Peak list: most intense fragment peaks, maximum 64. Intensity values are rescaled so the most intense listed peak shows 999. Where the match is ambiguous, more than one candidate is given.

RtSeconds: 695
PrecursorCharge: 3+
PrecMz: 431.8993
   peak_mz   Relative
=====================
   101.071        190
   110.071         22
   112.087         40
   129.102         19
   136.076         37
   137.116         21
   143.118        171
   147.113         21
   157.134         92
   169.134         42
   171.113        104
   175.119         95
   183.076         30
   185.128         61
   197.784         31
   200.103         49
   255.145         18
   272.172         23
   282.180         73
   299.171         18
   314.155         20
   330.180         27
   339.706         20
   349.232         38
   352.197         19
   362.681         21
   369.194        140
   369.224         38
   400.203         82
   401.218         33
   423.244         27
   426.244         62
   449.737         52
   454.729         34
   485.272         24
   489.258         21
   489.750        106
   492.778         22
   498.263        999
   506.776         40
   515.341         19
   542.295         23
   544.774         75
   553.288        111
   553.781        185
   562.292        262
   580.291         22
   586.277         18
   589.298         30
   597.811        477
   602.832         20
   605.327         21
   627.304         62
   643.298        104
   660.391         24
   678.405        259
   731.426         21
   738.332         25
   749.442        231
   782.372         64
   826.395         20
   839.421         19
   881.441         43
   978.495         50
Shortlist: {"VAQPVRGC[Carbamidomethyl]GPPR": "high"}
Mods: carbamidomethylation on C8 | Calculated monoisotopic mass: 1292.6772 Da | Explained intensity: 65% | Bonds covered: 11 of 11 | Protein match: Thyroid receptor-interacting protein 6 (TRIP6, Q15654) | Measured neutral mass: 1292.676 Da | Order taken from the database: none
Peak labels: y(1) = 175.119, y(2) = 272.172, y(3) = 369.224, y(4) = 426.244, y(5) = 586.277, y(6) = 643.298, y(7)(2+) = 400.203, y(8)(2+) = 449.737, y(9)(2+) = 498.263, y(10)(2+) = 562.292, y(11)(2+) = 597.811, b(2) = 171.113, b(3) = 299.171, y(2)-NH3 = 255.145, y(3)-NH3 = 352.197, y(7)-NH3 = 782.372, y(8)-NH3 = 881.441, y(9)-NH3 = 978.495, y(9)-NH3(2+) = 489.750, y(10)-NH3(2+) = 553.781, y(11)-NH3(2+) = 589.298, a(2) = 143.118, int AQ = 200.103, int PVRGC[Carbamidomethyl]G = 627.304, imm(Q) = 101.071, imm(R-NH3) = 112.087

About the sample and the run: The sample under study is from Homo sapiens. Recorded for this sample: strain: HEK293; material: cells; extract: total proteome; method: SILAC labelling; fraction: 03. Protein digestion was performed with trypsin. Ions fragmented via HCD.